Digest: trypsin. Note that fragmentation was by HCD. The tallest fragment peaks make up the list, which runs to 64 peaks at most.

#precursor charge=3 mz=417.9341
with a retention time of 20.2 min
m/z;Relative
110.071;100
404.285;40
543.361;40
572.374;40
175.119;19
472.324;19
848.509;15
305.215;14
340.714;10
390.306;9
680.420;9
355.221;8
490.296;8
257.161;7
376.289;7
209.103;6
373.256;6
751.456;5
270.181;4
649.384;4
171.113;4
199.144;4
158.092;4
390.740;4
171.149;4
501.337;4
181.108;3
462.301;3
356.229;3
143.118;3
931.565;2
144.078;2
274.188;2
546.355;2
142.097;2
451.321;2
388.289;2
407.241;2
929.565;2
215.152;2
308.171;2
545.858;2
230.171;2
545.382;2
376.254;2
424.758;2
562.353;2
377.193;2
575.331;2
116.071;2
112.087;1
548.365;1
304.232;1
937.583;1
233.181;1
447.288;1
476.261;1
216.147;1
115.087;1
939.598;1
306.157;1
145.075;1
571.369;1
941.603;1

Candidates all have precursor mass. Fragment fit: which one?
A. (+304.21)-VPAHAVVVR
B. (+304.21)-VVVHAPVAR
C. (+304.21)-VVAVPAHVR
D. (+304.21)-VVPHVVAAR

A, namely (+304.21)-VPAHAVVVR.

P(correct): 0.99
Peak identities: 110.071 -> imm(H), 112.087 -> imm(R-NH3), 143.118 -> internal-AV-CO, 158.092 -> y1-NH3, 171.113 -> internal-AV, 171.149 -> internal-VV-CO, 175.119 -> y1, 181.108 -> internal-AH-CO, 199.144 -> internal-VV, 209.103 -> internal-AH, 257.161 -> y2-NH3, 270.181 -> internal-AVV, 274.188 -> y2, 305.215 -> cleaved tag, 306.157 -> internal-PAH, 308.171 -> internal-HAV, 340.714 -> y6^2+, 355.221 -> b4^2+, 356.229 -> y3-NH3, 373.256 -> y3, 376.289 -> a1, 377.193 -> internal-PAHA, 390.740 -> b5^2+, 404.285 -> b1, 407.241 -> internal-HAVV, 424.758 -> y8^2+, 472.324 -> y4, 476.261 -> internal-PAHAV, 501.337 -> b2, 543.361 -> y5, 572.374 -> b3, 575.331 -> internal-PAHAVV, 680.420 -> y6, 751.456 -> y7, 848.509 -> y8